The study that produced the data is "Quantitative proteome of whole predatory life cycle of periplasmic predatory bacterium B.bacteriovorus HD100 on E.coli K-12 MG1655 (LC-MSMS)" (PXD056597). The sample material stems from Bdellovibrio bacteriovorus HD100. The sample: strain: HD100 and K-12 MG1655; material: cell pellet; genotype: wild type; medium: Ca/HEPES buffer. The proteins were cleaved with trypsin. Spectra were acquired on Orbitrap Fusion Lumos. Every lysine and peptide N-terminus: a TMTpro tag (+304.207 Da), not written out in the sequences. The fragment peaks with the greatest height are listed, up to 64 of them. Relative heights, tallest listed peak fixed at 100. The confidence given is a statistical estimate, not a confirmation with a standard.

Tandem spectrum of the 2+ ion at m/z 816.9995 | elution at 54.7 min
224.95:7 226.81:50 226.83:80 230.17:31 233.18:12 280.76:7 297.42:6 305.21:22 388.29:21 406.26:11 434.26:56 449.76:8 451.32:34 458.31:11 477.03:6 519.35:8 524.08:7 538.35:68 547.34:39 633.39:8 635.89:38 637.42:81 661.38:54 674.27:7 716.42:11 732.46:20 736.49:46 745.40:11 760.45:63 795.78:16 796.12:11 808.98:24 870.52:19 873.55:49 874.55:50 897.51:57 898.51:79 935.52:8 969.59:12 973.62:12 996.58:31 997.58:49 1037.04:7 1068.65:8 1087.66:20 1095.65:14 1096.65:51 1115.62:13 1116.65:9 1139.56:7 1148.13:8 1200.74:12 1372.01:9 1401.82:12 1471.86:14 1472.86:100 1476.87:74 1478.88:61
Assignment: EINVHVVSK 0.99
Modifications: only the fixed ones | Molecular formula: C61[13C]14H127N15[15N]4O20 | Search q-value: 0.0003 | Protein: Probable cytosol aminopeptidase (pepA, Q6MH10) | Precursor neutral mass: 1631.984 Da
Marked peaks: 451.32: y1; 538.35: y2; 637.42: y3; 736.49: y4; 873.55: y5; 434.26: b1; 547.34: b2; 661.38: b3; 760.45: b4; 897.51: b5; 996.58: b6; 1095.65: b7; 1068.65: y7-H2O; 406.26: a1; 519.35: a2; 633.39: a3; 732.46: a4; 305.21: cleaved tag; 874.55: y5 13C